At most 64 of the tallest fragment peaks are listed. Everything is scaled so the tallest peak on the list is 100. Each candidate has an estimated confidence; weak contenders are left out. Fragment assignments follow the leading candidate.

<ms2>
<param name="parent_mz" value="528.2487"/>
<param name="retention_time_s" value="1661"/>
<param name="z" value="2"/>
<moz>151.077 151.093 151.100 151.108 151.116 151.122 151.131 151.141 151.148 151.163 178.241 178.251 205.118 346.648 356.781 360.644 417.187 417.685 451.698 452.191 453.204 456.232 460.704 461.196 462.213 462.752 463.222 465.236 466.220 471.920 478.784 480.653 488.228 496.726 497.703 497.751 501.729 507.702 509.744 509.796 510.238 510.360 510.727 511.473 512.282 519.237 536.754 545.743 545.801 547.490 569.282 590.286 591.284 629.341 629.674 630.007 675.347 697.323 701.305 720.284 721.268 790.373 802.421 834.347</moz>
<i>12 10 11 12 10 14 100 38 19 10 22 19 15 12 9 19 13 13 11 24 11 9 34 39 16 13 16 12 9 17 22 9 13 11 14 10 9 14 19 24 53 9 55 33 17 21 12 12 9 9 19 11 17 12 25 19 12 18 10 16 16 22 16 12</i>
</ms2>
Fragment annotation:
205.12 y(2)+
360.64 b(6)-H2O++
417.19 b(7)-H2O++
417.69 b(7)-NH3++
460.70 b(8)-H2O++
461.20 b(8)-NH3++
512.28 y(5)+
519.24 prec-H2O++
675.35 y(6)+
720.28 b(6)-H2O+
721.27 b(6)-NH3+
790.37 y(7)+
834.35 b(7)-NH3+
Candidate: QHDYGHLSV
How sure: 0.99
Elemental formula: C46H66N14O15
Calculated mass: 1054.4832 Da
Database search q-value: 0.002
Species: Homo sapiens
Measured neutral mass: 1054.483 Da
Order not fixed by the main ion series: Q1-H2, G5-L7, S8-V9

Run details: The analysed material came from Homo sapiens. Recorded for this sample: material: CD34-enriched hematopoietic progenitor cells from mobilized blood; clinical group: benign (no hematological malignancy); extract: HLA class I peptides (W6/32 immunoaffinity); method: nano-LC-MS/MS, Orbitrap Fusion Lumos, CID, positive. Sample preparation did not include digestion with a protease. The technique used to fragment the peptides was CID.